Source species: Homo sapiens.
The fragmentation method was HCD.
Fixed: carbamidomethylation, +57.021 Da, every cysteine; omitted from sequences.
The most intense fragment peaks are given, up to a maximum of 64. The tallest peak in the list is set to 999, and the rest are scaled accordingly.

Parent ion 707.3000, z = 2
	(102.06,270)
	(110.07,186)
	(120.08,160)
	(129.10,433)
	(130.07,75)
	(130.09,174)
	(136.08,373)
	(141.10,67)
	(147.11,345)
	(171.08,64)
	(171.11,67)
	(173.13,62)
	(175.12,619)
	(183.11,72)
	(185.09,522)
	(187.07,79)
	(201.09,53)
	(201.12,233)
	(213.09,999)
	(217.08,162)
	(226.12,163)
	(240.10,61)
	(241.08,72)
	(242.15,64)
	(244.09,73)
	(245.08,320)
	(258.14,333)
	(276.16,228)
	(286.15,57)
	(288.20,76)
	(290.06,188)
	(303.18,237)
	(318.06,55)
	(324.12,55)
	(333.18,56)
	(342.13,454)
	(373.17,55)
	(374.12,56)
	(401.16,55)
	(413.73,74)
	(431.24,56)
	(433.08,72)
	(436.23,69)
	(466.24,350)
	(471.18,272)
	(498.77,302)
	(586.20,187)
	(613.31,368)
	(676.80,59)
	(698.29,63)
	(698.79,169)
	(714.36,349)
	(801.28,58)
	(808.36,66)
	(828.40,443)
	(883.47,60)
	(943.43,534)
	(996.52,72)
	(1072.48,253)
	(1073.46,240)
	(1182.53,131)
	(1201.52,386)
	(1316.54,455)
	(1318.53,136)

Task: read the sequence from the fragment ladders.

The precursor has m/z 707.3000 and charge 2+, which gives a neutral mass of 1412.585 Da.

y series read C-terminus first; origin at water plus a proton (19.018):
y1 175.12: +156.10 = R
y2 303.18: +128.06 = Q
y3 466.24: +163.06 = Y
y4 613.31: +147.07 = F
y5 714.36: +101.05 = T
y6 828.40: +114.04 = N
y7 943.43: +115.03 = D
y8 1072.48: +129.05 = E
y9 1201.52: +129.04 = E
y10 1316.54: +115.02 = D
Last y -> MH+ (whole peptide): 97.05 = P

b fragments, read from the N-terminus, starting with one proton (1.007):
b2 213.09: +212.08 = a gap (could be D + P, in either order)
b3 342.13: +129.04 = E
b4 471.18: +129.05 = E
b5 586.20: +115.02 = D
b7 801.28: +215.08 = a gap (could be N + T, or Q + S, in either order)

PDEEDNTFYQR, calculated mass 1412.584 Da, is the peptide that was matched.

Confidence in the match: 99%
Assigned peaks:
- 175.12: y1
- 303.18: y2
- 466.24: y3
- 613.31: y4
- 714.36: y5
- 828.40: y6
- 943.43: y7
- 1072.48: y8
- 1201.52: y9
- 1316.54: y10
- 213.09: b2
- 342.13: b3
- 471.18: b4
- 586.20: b5
- 801.28: b7
- 286.15: y2-NH3
- 324.12: b3-H2O
- 185.09: a2
- 698.29: precursor-H2O++
- 698.79: precursor-NH3++
- 217.08: int. DE-CO
- 245.08: int. DE
- 374.12: int. DEE
- 102.06: imm(E)
- 120.08: imm(F)
- 136.08: imm(Y)